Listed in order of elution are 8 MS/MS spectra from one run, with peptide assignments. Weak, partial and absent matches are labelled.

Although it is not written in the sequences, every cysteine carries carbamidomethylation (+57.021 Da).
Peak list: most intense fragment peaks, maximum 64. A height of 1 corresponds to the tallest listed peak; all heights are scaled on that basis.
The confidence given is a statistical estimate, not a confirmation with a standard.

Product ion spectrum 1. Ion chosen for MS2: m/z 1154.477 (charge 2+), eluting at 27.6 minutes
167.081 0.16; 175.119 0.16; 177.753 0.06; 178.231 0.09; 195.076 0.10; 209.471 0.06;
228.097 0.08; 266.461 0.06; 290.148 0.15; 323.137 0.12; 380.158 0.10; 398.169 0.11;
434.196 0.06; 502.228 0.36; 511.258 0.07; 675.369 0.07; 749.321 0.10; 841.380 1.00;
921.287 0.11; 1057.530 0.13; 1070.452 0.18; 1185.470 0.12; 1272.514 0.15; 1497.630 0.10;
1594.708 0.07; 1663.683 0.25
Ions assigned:
* 175.119 = y1
* 290.148 = y2
* 502.228 = y4
* 841.380 = y7
* 1070.452 = y10
* 1185.470 = y11
* 1272.514 = y12
* 1497.630 = y14
* 749.321 = y14^2
* 434.196 = b5
* 1663.683 = y16-98
* 228.097 = b3-18
Best hit: GSTTSIPS(+79.97)PQSDGGDPNQPDDR
Estimated probability: 90%
Elemental formula: C88H139N28O43P
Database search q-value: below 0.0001
Precursor neutral mass: 2306.939 Da
Order not fixed by the main ion series: G1-S5, I6-S8, P9-Q10, G13-D15, P16-Q18, P19-D20

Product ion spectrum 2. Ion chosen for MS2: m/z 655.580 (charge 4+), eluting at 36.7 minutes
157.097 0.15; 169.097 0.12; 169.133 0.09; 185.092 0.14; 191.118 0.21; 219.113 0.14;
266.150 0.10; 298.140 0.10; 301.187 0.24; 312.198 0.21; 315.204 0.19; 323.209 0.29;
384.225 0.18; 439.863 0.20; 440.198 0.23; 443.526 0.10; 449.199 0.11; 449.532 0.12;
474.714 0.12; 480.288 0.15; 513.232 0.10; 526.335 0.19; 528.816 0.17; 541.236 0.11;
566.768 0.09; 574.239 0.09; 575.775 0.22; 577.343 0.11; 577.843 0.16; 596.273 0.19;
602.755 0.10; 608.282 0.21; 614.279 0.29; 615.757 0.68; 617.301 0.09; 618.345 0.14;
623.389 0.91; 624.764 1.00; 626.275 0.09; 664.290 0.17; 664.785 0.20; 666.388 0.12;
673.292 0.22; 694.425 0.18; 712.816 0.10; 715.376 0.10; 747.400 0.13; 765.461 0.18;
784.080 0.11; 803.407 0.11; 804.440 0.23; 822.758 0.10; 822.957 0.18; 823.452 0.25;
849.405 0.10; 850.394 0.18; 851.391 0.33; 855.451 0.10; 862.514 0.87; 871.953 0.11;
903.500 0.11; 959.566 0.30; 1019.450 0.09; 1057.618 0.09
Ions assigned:
* 301.187 = y3
* 526.335 = y5
* 623.389 = y6
* 312.198 = y6^2
* 694.425 = y7
* 765.461 = y8
* 862.514 = y9
* 959.566 = y10
* 480.288 = y10^2
* 528.816 = y11^2
* 577.343 = y12^2
* 219.113 = b2
* 191.118 = a2
* 266.150 = int. APP
* 298.140 = int. PAE
* 323.209 = int. PPK
Best hit: FAPPAESGS(+79.97)PSKETPPPPAAPPKPGK
Estimated probability: 45%
Competing matches: FAPPAESGSPSKET(+79.97)PPPPAAPPKPGK (25%); FAPPAESGSPS(+79.97)KETPPPPAAPPKPGK (10%); FAPPAES(+79.97)GSPSKETPPPPAAPPKPGK (10%)
Precursor neutral mass: 2618.291 Da

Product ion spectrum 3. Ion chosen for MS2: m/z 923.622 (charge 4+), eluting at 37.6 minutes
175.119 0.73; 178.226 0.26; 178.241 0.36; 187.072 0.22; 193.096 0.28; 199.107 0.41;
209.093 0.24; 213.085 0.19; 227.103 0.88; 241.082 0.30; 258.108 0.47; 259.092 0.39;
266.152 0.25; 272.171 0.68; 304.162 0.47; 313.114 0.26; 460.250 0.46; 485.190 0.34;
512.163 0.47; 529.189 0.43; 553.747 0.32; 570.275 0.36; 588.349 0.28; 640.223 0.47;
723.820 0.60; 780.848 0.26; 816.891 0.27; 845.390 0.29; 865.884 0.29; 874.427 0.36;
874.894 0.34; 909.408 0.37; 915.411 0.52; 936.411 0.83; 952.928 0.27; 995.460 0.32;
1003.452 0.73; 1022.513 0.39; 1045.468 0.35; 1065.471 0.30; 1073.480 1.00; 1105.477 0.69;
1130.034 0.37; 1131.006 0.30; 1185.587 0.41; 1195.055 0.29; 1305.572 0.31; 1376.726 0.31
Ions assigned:
* 175.119 = y1
* 304.162 = y2
* 553.747 = y8^2
* 723.820 = y11^2
* 780.848 = y12^2
* 909.408 = y14^2
* 952.928 = y15^2
* 1003.452 = y16^2
* 1105.477 = y18^2
* 936.411 = y23^3
* 1073.480 = y18-64^2
* 485.190 = int. EPEE
Best hit: ES(+79.97)ESDQEPEEEIGM(+15.99)TSEKNPQDEQERMEER
Estimated probability: 45%
Competing matches: ESES(+79.97)DQEPEEEIGM(+15.99)TSEKNPQDEQERMEER (40%)
Precursor neutral mass: 3690.459 Da

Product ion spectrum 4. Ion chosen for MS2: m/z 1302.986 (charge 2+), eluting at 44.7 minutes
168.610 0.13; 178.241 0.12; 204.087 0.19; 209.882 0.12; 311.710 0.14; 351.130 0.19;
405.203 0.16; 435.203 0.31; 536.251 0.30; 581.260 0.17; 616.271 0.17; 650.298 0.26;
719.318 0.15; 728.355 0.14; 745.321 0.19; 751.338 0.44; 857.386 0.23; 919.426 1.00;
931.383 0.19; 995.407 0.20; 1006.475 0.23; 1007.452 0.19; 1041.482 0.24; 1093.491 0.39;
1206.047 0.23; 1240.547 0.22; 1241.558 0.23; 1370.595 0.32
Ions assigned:
* 435.203 = y4
* 536.251 = y5
* 650.298 = y6
* 751.338 = y7
* 919.426 = y9
* 1006.475 = y10
* 1093.491 = y11
* 1240.547 = y12
* 1241.558 = y12 13C
Best hit: ETCS(+79.97)PVS(+79.97)EGEEFSSPATNTCGAK
Estimated probability: 60%
Competing matches: ET(+79.97)CS(+79.97)PVSEGEEFSSPATNTCGAK (20%); ET(+79.97)CSPVS(+79.97)EGEEFSSPATNTCGAK (10%)
Precursor neutral mass: 2603.957 Da

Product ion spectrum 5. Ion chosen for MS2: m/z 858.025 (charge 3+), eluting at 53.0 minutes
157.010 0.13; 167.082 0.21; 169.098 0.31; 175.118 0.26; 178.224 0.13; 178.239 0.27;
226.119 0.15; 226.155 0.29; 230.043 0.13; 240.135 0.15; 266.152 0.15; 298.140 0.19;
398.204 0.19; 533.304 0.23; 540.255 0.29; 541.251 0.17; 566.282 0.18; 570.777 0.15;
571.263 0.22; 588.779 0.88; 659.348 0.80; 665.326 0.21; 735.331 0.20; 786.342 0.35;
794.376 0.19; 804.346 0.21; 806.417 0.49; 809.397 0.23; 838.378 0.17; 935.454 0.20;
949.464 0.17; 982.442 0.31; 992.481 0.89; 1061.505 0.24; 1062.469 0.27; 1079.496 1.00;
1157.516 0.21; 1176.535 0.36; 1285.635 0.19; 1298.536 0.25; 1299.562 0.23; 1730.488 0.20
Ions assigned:
* 566.282 = y6
* 982.442 = y11
* 1079.496 = y12
* 540.255 = y12^2
* 1176.535 = y13
* 588.779 = y13^2
* 226.155 = b2
* 398.204 = b4
* 804.346 = b8
* 1061.505 = y12-18
* 1062.469 = y12-17
* 266.152 = b3-17
* 786.342 = b8-18
* 1298.536 = b12-98
Best hit: KPGDGDSFYS(+79.97)DFPPGGSTNSASSSK
Estimated probability: 70%
Competing matches: KPGDGDS(+79.97)FYSDFPPGGSTNSASSSK (15%)
Precursor neutral mass: 2571.053 Da

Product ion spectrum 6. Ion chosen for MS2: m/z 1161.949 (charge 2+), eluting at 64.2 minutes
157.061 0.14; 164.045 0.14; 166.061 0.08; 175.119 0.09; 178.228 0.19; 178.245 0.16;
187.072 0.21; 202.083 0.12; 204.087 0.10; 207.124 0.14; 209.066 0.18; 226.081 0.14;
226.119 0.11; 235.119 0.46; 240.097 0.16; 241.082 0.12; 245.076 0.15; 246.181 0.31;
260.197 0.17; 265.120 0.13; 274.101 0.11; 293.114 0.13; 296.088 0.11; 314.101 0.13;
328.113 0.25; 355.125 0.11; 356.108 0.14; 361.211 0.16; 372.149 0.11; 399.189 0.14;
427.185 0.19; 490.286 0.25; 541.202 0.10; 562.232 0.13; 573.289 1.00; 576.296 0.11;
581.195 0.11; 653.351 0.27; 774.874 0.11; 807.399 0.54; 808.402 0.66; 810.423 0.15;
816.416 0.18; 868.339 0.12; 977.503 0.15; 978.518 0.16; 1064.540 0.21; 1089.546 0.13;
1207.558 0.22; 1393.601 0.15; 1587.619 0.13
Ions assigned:
* 260.197 = y2
* 490.286 = y4
* 653.351 = y5
* 816.416 = y6
* 1207.558 = y9
* 1393.601 = y11
Best hit: VGES(+79.97)DCSDGEEDFYYTEIK
Estimated probability: 45%
Competing matches: VGESDCS(+79.97)DGEEDFYYTEIK (40%)
Precursor neutral mass: 2321.883 Da

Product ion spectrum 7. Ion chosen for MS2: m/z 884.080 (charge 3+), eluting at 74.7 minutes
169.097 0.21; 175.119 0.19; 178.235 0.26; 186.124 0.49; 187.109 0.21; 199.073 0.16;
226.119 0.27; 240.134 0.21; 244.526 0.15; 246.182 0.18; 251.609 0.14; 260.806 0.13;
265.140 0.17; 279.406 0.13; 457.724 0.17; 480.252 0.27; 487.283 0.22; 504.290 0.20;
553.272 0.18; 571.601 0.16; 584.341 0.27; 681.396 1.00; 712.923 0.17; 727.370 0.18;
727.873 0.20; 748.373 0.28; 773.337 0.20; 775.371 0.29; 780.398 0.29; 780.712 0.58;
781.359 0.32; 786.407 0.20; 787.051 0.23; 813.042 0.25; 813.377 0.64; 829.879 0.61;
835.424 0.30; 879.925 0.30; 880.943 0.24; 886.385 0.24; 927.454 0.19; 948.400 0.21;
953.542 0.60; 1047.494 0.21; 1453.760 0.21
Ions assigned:
* 246.182 = y2
* 487.283 = y5
* 584.341 = y6
* 681.396 = y7
* 553.272 = y10^2
* 813.042 = y22^3
* 187.109 = y4-17^2
* 504.290 = y10-98^2
* 1453.760 = y14-98
* 727.370 = y14-98^2
* 186.124 = a2
* 727.873 = y14-98^2 13C
* 813.377 = y22^3 13C
Best hit: NVPPGLDEYNPFSDS(+79.97)RTPPPGSVK
Estimated probability: 55%
Competing matches: NVPPGLDEYNPFSDSRT(+79.97)PPPGSVK (30%)
Precursor neutral mass: 2649.218 Da

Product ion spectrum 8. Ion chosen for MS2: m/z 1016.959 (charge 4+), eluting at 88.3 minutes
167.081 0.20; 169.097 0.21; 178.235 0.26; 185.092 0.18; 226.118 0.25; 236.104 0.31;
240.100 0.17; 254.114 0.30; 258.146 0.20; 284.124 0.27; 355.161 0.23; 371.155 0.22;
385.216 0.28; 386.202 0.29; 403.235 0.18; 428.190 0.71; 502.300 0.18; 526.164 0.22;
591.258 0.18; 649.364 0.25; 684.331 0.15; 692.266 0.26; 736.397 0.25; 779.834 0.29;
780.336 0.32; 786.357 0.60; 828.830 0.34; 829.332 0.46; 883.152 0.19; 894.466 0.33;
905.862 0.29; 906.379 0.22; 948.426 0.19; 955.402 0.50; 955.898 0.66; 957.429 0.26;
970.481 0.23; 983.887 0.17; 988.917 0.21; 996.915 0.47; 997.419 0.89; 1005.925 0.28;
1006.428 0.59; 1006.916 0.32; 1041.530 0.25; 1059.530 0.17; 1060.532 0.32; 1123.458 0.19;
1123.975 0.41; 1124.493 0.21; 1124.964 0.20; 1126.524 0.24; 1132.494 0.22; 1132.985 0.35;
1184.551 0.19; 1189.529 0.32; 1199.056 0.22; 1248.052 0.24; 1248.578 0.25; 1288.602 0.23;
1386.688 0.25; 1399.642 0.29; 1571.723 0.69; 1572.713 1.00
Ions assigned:
* 403.235 = y3
* 502.300 = y4
* 649.364 = y5
* 736.397 = y6
* 894.466 = y8
* 1041.530 = y9
* 1288.602 = y11
* 1571.723 = y14
* 786.357 = y14^2
* 526.164 = b4
* 692.266 = b13^2
* 828.830 = b15^2
* 905.862 = b17^2
* 955.402 = b18^2
* 1005.925 = b19^2
* 258.146 = y2-17
* 385.216 = y3-18
* 386.202 = y3-17
* 1184.551 = y10-17
* 1399.642 = y12-18
* 970.481 = y18-18^2
* 428.190 = b4-98
* 779.834 = b15-98^2
* 996.915 = b19-18^2
* 997.419 = b19-17^2
* 1132.494 = b22-18^2
* 1132.985 = b22-17^2
* 1189.529 = b23-17^2
* 167.081 = int. PS-18
* 185.092 = int. PS
* 284.124 = int. PGE
* 371.155 = int. PGES
* 780.336 = b15-98^2 13C
* 829.332 = b15^2 13C
* 955.898 = b18^2 13C
* 1006.428 = b19^2 13C
* 1572.713 = y14 13C
Best hit: SRDS(+79.97)PTGSSGSFHLCPGVTPSSIVPGESCFSASFVQQK
Estimated probability: 65%
Competing matches: S(+79.97)RDSPTGSSGSFHLCPGVTPSSIVPGESCFSASFVQQK (25%)
Precursor neutral mass: 4063.807 Da

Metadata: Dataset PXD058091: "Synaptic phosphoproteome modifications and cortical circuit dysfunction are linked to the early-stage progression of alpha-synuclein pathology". Sample species: Mus musculus. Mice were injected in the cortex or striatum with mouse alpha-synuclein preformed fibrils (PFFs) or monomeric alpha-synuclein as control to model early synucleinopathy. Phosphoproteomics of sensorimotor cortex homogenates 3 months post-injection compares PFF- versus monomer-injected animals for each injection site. Sample details: strain: C57; material: sensorimotor cortex homogenate; treatment: monomeric alpha-synuclein (control); time: 3 months post-injection; extract: phosphopeptide enrichment (PolyMAC). Proteins were digested with trypsin. Run on Orbitrap Fusion Lumos, fragmented with HCD.